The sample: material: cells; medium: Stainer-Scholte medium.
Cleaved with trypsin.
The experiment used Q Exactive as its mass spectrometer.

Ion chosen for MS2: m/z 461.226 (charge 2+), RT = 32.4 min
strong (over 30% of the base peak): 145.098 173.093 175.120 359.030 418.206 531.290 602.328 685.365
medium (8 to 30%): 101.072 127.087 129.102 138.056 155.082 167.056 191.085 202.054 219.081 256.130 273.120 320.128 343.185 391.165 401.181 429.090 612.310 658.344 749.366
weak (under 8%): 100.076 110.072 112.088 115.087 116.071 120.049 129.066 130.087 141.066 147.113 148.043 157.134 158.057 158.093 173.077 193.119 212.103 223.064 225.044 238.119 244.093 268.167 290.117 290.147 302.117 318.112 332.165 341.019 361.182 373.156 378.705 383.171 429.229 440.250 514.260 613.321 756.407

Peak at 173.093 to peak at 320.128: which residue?
They sit 147.035 apart, and that matches methionine (M) with oxidation (residue mass 147.035).

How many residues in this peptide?
The peptide has 9 residues.

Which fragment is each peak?
101.07 int. GA-CO, 112.09 imm R-NH3, 129.07 int. GA, 145.10 a2, 155.08 b2-H2O, 158.09 y1-NH3, 173.09 b2, 175.12 y1, 191.09 int. AM[Oxidation]-CO, 219.08 int. AM[Oxidation], 244.09 int. GAD, 256.13 b3-CH4SO, 273.12 y2-NH3, 290.12 int. AM[Oxidation]A, 290.15 y2, 302.12 b3-H2O, 320.13 b3, 332.17 int. M[Oxidation]AI, 361.18 y3, 373.16 b4-H2O, 391.17 b4, 401.18 y4-NH3, 418.21 y4, 429.23 precursor-CH4SO++, 440.25 b5-CH4SO, 514.26 y5-NH3, 531.29 y5, 602.33 y6, 685.37 y7-CH4SO, 749.37 y7, 756.41 y8-CH4SO

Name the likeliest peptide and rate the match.
TAM[Oxidation]AIGADR
Posterior probability: 99%

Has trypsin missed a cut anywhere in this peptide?
None present.

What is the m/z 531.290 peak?
m/z 531.290, ion y5, the last 5 residues (IGADR), charge 1+.

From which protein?
Electron transfer flavoprotein subunit beta (etfB_1, A0ABR4RKN0), residues 82 to 90 (not unique: other genes encoding it, 2).